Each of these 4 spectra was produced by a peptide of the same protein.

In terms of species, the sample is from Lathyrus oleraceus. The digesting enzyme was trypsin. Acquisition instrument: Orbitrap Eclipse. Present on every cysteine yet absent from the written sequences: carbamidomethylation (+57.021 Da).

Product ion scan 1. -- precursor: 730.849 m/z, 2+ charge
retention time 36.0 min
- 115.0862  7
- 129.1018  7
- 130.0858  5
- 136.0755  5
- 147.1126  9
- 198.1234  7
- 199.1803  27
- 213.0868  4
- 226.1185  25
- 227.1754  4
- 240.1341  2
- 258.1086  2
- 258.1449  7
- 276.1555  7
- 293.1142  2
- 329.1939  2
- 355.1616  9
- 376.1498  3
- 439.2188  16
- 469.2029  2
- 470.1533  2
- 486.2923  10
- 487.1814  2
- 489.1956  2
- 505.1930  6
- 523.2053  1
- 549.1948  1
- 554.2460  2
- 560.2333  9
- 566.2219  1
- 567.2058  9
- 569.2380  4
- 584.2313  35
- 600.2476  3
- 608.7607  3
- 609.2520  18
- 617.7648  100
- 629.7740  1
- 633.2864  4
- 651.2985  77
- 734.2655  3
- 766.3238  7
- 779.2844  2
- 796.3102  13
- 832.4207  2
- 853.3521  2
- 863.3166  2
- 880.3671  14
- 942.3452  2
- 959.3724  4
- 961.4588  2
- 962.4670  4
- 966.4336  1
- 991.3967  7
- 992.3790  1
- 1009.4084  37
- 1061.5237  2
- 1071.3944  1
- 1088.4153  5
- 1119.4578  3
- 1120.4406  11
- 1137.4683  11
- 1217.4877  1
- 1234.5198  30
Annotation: 147.1126 y1, 276.1555 y2, 439.2188 y3, 554.2460 y4, 651.2985 y5, 766.3238 y6, 880.3671 y7, 1009.4084 y8, 1137.4683 y9, 569.2380 y9^2, 1234.5198 y10, 617.7648 y10^2, 227.1754 b2, 129.1018 y1-18, 130.0858 y1-17, 258.1449 y2-18, 633.2864 y5-18, 991.3967 y8-18, 992.3790 y8-17, 1119.4578 y9-18, 1120.4406 y9-17, 560.2333 y9-18^2, 1217.4877 y10-17, 608.7607 y10-18^2, 609.2520 y10-17^2, 199.1803 a2, 198.1234 PQ-28 internal, 213.0868 DP internal, 226.1185 PQ internal, 258.1086 QE internal, 293.1142 YE internal, 355.1616 PQE internal, 376.1498 PDY internal, 469.2029 PQEN internal, 487.1814 QEND internal, 505.1930 PDYE internal, 584.2313 PQEND internal, 136.0755 Imm-Y
Leading candidate: LIPQENDPDYEK, very strong, 99%

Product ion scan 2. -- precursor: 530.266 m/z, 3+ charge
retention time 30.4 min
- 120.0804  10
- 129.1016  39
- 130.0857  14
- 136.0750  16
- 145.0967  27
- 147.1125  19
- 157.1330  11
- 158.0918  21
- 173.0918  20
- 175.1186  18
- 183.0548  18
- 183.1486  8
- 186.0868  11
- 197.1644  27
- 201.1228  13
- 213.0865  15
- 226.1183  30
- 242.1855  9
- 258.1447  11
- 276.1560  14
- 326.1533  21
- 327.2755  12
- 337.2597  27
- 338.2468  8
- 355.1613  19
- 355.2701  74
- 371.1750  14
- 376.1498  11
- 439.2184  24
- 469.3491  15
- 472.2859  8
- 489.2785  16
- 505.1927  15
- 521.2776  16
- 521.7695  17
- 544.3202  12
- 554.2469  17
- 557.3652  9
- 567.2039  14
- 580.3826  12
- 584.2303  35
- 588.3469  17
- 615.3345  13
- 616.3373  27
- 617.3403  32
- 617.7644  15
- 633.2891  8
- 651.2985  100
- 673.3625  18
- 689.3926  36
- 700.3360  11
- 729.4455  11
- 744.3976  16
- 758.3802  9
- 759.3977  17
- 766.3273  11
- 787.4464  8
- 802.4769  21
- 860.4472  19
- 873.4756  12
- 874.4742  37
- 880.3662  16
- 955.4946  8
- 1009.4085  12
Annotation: 147.1125 y1, 276.1560 y2, 439.2184 y3, 554.2469 y4, 651.2985 y5, 326.1533 y5^2, 766.3273 y6, 880.3662 y7, 1009.4085 y8, 617.7644 y10^2, 242.1855 b2, 355.2701 b3, 580.3826 b5, 129.1016 y1-18, 130.0857 y1-17, 258.1447 y2-18, 633.2891 y5-18, 337.2597 b3-18, 338.2468 b3-17, 327.2755 a3, 355.1613 PQE internal, 376.1498 PDY internal, 505.1927 PDYE internal, 584.2303 PQEND internal, 136.0750 Imm-Y
Leading candidate: KLIPQENDPDYEK, very strong, 99%

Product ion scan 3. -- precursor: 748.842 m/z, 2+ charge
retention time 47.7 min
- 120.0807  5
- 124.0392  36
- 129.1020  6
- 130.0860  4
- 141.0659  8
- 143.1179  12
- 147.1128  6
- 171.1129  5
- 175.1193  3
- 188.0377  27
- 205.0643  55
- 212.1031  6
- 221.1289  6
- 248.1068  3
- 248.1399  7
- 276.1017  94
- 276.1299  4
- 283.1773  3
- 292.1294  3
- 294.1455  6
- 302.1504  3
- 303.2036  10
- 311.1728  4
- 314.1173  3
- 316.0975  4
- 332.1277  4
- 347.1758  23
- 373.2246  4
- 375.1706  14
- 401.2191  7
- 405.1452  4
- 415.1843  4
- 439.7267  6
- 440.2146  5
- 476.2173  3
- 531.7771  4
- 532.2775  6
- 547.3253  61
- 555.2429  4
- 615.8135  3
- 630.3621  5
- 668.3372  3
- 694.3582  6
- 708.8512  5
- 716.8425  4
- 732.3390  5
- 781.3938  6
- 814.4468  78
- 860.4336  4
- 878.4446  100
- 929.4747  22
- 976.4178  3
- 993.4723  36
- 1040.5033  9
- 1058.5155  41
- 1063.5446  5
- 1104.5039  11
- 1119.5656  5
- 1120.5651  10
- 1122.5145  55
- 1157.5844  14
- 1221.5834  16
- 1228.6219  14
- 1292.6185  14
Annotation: 147.1128 y1, 303.2036 y3, 547.3253 y5, 694.3582 y6, 781.3938 y7, 878.4446 y8, 439.7267 y8^2, 993.4723 y9, 1122.5145 y10, 1221.5834 y11, 1292.6185 y12, 205.0643 b2, 276.1017 b3, 375.1706 b4, 129.1020 y1-18, 130.0860 y1-17, 630.3621 y6-64, 814.4468 y8-64, 860.4336 y8-18, 929.4747 y9-64, 1058.5155 y10-64, 1104.5039 y10-18, 1157.5844 y11-64, 1228.6219 y12-64, 141.0659 b2-64, 212.1031 b3-64, 311.1728 b4-64, 440.2146 b5-64, 555.2429 b6-64, 248.1068 a3, 347.1758 a4, 716.8425 parent-64^2, 143.1179 AV-28 internal, 171.1129 AV internal, 302.1504 PFG internal, 314.1173 PSM[+15.9949]-18 internal, 332.1277 PSM[+15.9949] internal, 401.2191 PFGV internal, 415.1843 AVED internal, 120.0807 Imm-F
Leading candidate: GM[+15.9949]AVEDPSM[+15.9949]PFGVK, very strong, 99%

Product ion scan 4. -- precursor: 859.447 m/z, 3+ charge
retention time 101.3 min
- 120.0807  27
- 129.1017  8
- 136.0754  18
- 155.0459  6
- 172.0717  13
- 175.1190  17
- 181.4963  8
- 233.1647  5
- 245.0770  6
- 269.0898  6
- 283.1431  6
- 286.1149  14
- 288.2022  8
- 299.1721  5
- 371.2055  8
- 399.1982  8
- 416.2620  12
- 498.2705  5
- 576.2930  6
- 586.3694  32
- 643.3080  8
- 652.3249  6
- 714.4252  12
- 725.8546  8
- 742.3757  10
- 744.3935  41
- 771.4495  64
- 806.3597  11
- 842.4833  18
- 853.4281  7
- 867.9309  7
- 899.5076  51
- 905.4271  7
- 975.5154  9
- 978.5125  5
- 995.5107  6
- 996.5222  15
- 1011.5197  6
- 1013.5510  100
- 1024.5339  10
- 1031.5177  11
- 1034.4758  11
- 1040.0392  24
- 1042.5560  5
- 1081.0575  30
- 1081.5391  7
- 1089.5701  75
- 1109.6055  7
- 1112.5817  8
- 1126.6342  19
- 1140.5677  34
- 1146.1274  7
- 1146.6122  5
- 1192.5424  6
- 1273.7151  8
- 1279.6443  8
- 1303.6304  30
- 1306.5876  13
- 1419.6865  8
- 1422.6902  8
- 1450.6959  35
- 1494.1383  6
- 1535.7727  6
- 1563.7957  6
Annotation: 175.1190 y1, 288.2022 y2, 416.2620 y3, 586.3694 y5, 714.4252 y6, 771.4495 y7, 842.4833 y8, 899.5076 y9, 1013.5510 y10, 1126.6342 y11, 1273.7151 y12, 975.5154 y17^2, 1040.0392 y18^2, 1089.5701 y19^2, 1146.1274 y20^2, 172.0717 b2, 286.1149 b3, 399.1982 b4, 498.2705 b5, 1011.5197 b9, 1140.5677 b10, 1303.6304 b11, 652.3249 b11^2, 1450.6959 b12, 725.8546 b12^2, 1563.7957 b13, 867.9309 b15^2, 996.5222 y10-17, 1109.6055 y11-17, 1031.5177 y18-17^2, 155.0459 b2-17, 269.0898 b3-17, 643.3080 b11-18^2, 371.2055 a4, 245.0770 ED internal, 299.1721 QGI internal, 120.0807 Imm-F, 136.0754 Imm-Y
Leading candidate: GNNIVEDRLEYFINGAGQGIQIR, very strong, 99%

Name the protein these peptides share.
Lipoxygenase (KIW84_071989, A0A9D4VJQ2, Pisum sativum).

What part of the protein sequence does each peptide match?
GNNIVEDRLEYFINGAGQGIQIR (110-132), GMAVEDPSMPFGVK (682-695), KLIPQENDPDYEK (806-818), LIPQENDPDYEK (807-818).

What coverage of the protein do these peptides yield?
50/933 residues (5%).